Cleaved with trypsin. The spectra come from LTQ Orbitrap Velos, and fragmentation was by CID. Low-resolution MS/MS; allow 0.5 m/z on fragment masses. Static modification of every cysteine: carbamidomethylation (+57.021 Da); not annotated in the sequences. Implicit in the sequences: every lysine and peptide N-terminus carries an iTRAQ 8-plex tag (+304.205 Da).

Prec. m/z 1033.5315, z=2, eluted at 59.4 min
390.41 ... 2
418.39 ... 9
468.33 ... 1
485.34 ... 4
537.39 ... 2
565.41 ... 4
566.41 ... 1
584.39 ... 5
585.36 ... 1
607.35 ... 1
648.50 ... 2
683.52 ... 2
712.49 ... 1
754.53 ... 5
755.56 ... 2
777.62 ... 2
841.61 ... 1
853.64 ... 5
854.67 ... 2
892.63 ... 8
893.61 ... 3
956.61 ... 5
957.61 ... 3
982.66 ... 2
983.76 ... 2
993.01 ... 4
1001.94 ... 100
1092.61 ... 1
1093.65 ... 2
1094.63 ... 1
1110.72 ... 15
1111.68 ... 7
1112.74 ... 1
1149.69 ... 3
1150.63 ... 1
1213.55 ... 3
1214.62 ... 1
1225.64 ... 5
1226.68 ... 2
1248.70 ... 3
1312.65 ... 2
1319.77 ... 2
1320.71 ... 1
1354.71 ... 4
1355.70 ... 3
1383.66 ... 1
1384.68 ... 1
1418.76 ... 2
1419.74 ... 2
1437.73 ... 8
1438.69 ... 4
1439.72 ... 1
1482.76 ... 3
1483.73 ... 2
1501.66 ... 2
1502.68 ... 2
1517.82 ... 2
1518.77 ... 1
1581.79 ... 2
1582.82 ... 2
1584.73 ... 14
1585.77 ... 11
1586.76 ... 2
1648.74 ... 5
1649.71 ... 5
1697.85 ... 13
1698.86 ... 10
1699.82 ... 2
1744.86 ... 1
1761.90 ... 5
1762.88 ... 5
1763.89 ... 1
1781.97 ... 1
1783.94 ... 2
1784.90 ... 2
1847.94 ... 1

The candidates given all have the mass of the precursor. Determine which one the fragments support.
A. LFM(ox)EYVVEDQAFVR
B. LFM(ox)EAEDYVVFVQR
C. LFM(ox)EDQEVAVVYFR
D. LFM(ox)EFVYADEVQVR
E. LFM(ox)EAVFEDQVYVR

Answer: C, LFM(ox)EDQEVAVVYFR. Counting the matched b and y ions gives 8 for A, 13 for B, 22 for C, 8 for D and 8 for E.

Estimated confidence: 99%
Identified fragments: y3 485.34, y4 584.39, y5 683.52, y6 754.53, y7 853.64, y8 982.66, y9 1110.72, y10 1225.64, y11 1354.71, y12 1501.66, y13 1648.74, b1 418.39, b2 565.41, b3 712.49, b5 956.61, b7 1213.55, b8 1312.65, b10 1482.76, y9-NH3 1093.65, a1 390.41, a2 537.39, y4 13C 585.36, y6 13C 755.56, y7 13C 854.67, b5 13C 957.61, y8 13C 983.76, y9-NH3 13C 1094.63, y9 13C 1111.68, b7 13C 1214.62, y10 13C 1226.68, y11 13C 1355.70, y12 13C 1502.68, y13 13C 1649.71